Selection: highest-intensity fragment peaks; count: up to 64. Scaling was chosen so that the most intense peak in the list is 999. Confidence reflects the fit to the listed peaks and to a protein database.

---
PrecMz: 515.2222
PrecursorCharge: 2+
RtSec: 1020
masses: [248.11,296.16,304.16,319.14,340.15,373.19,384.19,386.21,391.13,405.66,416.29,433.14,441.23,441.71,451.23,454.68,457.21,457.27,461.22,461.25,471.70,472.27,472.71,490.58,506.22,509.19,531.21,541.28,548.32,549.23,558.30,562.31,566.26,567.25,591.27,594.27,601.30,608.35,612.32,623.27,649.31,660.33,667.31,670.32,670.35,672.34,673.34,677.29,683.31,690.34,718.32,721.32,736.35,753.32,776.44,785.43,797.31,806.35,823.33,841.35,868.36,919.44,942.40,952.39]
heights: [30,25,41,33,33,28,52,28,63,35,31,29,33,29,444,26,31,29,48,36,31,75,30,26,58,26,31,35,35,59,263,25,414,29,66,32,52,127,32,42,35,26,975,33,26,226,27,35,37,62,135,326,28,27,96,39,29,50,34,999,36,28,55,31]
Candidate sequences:
1. STC(pam)TDFER (very strong, 99%)
Mods: propionamide on C3; Molecular formula: C41H64N12O17S; Calculated mass: 1028.4233 Da; Mass error: +6.3 ppm; Explained intensity: 53%; Cleavages seen: 6 of 7; Protein match: Auxilin (DNAJC6, O75061); Location: 266-273; Precursor neutral mass: 1028.430 Da
What each peak is: y2 304.16, internal C(pam)TD 391.13, y3 451.23, y7^2 471.70, prec-H2O^2 506.22, y4-NH3 549.23, y4 566.26, y5 667.31, y6-H2O 823.33, y6 841.35, y7 942.40

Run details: Taxon: Homo sapiens. The sample: material: cerebral cortex; clinical group: Alzheimer disease; extract: sarkosyl-insoluble fraction. Proteins were cut into peptides with trypsin. Acquired on timsTOF Pro.